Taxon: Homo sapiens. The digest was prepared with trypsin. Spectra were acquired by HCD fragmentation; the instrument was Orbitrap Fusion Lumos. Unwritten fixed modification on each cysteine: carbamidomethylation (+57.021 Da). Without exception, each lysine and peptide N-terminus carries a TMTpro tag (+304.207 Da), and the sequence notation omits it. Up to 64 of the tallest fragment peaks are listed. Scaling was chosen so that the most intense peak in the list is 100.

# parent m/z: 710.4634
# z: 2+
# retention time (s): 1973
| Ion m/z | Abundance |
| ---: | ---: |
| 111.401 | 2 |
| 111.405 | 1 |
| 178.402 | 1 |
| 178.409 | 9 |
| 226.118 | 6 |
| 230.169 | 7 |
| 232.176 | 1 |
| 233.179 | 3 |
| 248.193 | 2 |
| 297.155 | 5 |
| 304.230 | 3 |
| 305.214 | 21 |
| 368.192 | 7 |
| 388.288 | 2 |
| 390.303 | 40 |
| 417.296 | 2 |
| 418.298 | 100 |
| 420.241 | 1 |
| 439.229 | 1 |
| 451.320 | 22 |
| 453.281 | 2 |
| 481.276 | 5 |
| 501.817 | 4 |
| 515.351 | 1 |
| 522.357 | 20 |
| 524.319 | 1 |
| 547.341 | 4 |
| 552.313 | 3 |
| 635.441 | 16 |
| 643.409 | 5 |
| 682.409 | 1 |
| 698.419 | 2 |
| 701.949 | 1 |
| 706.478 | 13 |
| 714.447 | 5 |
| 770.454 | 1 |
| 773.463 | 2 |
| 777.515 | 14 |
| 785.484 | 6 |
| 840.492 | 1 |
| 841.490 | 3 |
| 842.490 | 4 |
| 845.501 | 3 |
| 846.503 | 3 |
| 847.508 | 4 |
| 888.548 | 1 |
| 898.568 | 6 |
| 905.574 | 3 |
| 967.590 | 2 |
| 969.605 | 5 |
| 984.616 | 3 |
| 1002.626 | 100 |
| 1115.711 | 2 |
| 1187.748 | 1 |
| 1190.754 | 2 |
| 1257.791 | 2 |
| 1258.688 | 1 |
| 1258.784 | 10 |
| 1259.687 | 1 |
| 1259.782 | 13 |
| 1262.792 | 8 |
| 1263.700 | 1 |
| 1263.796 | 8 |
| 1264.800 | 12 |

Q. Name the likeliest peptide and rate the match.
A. IPQAALAK
Posterior probability: 0.99

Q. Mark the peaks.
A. 418.298 b1; 1002.626 y7; 390.303 a1; 451.320 y1; 305.214 cleaved tag; 522.357 y2; 635.441 y3; 777.515 y5; 706.478 y4; 368.192 internal PQAA; 785.484 b5; 898.568 b6; 226.118 internal PQ; 481.276 internal PQAAL; 297.155 internal PQA; 714.447 b4; 969.605 b7; 643.409 b3; 501.817 y7(2+); 552.313 internal PQAALA; 905.574 y6; 888.548 y6-17; 701.949 p-17(2+); 515.351 b2